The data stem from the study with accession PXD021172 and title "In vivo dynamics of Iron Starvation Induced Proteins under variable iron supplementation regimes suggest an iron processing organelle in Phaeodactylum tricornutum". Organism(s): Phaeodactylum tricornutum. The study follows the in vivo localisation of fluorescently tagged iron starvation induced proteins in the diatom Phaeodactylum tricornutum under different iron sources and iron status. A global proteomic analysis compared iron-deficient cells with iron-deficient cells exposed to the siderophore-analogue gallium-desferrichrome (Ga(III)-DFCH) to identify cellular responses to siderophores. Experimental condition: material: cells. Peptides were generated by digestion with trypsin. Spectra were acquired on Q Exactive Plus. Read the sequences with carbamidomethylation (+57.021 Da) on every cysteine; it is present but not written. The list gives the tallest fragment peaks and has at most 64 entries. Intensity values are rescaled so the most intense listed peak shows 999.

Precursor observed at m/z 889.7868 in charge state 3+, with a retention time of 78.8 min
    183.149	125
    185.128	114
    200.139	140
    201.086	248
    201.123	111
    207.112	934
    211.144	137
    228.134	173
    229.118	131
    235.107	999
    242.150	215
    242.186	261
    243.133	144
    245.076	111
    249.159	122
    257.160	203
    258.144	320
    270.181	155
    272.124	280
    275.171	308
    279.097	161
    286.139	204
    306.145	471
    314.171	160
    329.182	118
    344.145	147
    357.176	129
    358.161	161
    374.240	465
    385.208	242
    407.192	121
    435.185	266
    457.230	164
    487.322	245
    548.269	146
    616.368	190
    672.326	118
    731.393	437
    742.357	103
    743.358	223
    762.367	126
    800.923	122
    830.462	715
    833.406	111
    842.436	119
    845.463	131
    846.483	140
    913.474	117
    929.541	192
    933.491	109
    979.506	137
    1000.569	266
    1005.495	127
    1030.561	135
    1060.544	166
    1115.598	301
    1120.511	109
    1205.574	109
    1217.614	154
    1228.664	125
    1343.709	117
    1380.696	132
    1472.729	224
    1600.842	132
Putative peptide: YAAELYDVAAKEDIDAVVDEIVQK 0.99
Mods: none
Chemical formula: C119H187N27O42
Precursor mass error: +2.2 ppm
Explained intensity: 78%
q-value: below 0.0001
Organism: Phaeodactylum tricornutum
Observed mass: 2666.339 Da
Order not fixed by the main ion series: Y1-A2, Y6-A10, Q23-K24
Annotation:
275.171  y2
374.240  y3
487.322  y4
616.368  y5
731.393  y6
830.462  y7
929.541  y8
1000.569  y9
1115.598  y10
1228.664  y11
1343.709  y12
1472.729  y13
1600.842  y14
800.923  y14++
1060.544  y19++
235.107  b2
306.145  b3
435.185  b4
548.269  b5
257.160  y2-H2O
258.144  y2-NH3
207.112  a2
407.192  a4
200.139  int. AK
201.086  int. AE
201.123  int. DI-CO
228.134  int. VQ
229.118  int. DI
242.150  int. VAA
243.133  int. EL
245.076  int. ED
270.181  int. AVV
272.124  int. AAE
279.097  int. YD
286.139  int. DVA
314.171  int. AEL
329.182  int. AKE
344.145  int. DID
357.176  int. DVAA
358.161  int. EDI
385.208  int. AAEL
457.230  int. VDEI